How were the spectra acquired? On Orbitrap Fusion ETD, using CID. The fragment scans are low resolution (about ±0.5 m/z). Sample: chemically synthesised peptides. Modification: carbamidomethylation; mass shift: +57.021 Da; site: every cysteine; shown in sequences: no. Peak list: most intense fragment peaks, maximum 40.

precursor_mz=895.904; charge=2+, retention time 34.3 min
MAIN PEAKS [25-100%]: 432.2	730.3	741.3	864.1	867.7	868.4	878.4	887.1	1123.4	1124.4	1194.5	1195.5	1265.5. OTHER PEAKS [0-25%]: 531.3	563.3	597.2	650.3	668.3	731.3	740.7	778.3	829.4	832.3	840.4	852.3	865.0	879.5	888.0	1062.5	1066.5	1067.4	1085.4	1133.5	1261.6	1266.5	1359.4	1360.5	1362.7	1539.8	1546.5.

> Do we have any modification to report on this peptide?
No, nothing to report.

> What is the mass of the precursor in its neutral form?
The expression (m/z − 1.00728) × 2 evaluates to 1789.793 Da.

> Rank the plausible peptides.
YFSQAAGCQNTMWVK [0.99]

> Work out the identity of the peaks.
  887.1 p-18^2
  1123.4 y9
  1124.4 y9 M+1
  1194.5 y10
  1195.5 y10 M+1
  1265.5 y11
  741.3 y13^2
  432.2 y3
  668.3 b6
  1066.5 y8
  1266.5 y11 M+1
  778.3 y6
  1359.4 b12
  597.2 b5
  563.3 y4
  1360.5 b12 M+1
  650.3 b6-18
  1067.4 y8 M+1

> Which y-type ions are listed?
y3, y4, y6, y8, y9, y10, y11 and y13.

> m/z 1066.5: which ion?
The signal at m/z 1066.5 corresponds to y8, namely the last 8 residues (CQNTMWVK), charge 1+.